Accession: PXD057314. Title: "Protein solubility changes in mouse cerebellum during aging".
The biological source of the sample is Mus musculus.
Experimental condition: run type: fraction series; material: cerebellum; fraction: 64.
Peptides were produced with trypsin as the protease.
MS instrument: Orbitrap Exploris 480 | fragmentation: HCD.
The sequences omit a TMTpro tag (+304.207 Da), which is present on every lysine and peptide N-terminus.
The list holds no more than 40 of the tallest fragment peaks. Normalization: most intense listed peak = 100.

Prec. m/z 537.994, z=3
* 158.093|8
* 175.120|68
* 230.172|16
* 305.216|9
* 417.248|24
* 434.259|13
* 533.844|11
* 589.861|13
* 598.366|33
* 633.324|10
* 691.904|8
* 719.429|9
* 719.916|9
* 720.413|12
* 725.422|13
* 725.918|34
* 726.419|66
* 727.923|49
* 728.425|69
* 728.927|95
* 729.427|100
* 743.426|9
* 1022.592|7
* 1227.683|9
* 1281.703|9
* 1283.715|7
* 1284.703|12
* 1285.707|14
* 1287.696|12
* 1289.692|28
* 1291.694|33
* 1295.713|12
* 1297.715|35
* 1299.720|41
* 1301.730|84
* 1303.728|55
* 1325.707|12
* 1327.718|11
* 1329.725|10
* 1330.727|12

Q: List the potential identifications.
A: ELKSEIER
ID confidence: confident, 99%

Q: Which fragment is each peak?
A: y1 = 175.12, b5++ = 598.37, y3 = 417.25, b1 = 434.26, y7++ = 589.86, b4++ = 533.84, y5 = 633.32, tag ion = 305.22, b7++ = 719.43, y1-NH3 = 158.09

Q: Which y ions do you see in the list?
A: y1, y3, y5 and y7.

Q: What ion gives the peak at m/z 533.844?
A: At m/z 533.844: b4++, corresponding to the first 4 residues (ELKS), charge 2+.